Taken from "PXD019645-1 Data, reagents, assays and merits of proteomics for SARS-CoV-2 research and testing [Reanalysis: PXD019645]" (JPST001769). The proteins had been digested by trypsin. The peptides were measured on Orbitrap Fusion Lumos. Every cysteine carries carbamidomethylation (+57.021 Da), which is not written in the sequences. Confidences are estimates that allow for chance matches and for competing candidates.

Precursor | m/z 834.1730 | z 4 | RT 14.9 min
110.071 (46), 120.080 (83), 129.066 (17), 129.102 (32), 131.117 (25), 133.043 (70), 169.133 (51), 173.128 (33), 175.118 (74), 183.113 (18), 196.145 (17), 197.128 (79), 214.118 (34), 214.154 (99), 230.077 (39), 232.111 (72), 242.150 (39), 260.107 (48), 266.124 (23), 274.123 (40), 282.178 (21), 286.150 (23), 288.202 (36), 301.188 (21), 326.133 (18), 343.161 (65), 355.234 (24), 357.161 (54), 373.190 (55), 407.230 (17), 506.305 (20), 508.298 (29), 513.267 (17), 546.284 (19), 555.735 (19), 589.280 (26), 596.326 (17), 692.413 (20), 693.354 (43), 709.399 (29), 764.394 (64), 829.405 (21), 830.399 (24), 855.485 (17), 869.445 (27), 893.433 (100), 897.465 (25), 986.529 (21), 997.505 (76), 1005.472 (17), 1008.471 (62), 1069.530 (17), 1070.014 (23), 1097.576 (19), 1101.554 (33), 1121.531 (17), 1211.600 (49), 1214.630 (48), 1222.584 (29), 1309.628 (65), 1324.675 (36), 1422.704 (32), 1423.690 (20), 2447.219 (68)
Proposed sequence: QLICVLCPVIGAHQGHQLSTLDEAFEELR
Probability: 99%
Competing matches: none
PTMs: only the fixed ones; Chemical formula: C145H233N41O45S2; Error: -0.5 ppm; Share of listed intensity explained: 60%; Order not shown by the fragments: Q1-L2, C4-C7, P8-I10, G11-A12, H13-Q17
Fragment annotation:
imm. H 110.071
imm. F 120.080
internal GA 129.066
imm. C(cam) 133.043
internal PV-CO 169.133
y1 175.118
internal PV 197.128
a2 214.154
internal CV-CO 232.111
b2 242.150
internal CV 260.107
internal HQ 266.124
internal IC 274.123
y2 288.202
b3 355.234
internal ICV 373.190
y4 546.284
b5-H2O 596.326
y5 693.354
b6-H2O 709.399
y6 764.394
b7-H2O 869.445
y7 893.433
y17++ 1005.472
y8 1008.471
y19++ 1069.530
y9 1121.531
y10 1222.584
y11 1309.628
y12 1422.704
y22 2447.219